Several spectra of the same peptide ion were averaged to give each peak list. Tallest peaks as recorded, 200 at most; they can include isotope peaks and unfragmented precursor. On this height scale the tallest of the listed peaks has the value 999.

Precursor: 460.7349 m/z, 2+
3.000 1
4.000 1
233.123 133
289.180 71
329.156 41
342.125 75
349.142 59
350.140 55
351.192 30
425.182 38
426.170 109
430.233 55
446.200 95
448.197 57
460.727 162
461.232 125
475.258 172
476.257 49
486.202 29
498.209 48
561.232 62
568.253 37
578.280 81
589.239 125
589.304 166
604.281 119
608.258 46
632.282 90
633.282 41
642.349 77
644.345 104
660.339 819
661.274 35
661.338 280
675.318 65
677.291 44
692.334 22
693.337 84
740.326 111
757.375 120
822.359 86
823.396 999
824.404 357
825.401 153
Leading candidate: PYANWAAK
Probability: 0.99
Modifications: none | Elemental formula: C44H61N11O11 | Calculated mass: 919.4552 Da | Matched intensity: 71% | Backbone bonds with an ion: 5 of 7
Peak assignments:
mz,ion
289.18,y3
475.26,y4
589.30,y5
660.34,y6
823.40,y7
446.20,b4
632.28,b5
233.12,a2
604.28,a5
460.73,parent++
329.16,int(WAA)
349.14,int(YAN)
461.23,parent++ 13C
476.26,y4 13C
633.28,b5 13C
661.34,y6 13C
824.40,y7 13C
825.40,y7 13C2

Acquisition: The sample was taken from Zea mays. Fragmentation was done with CID.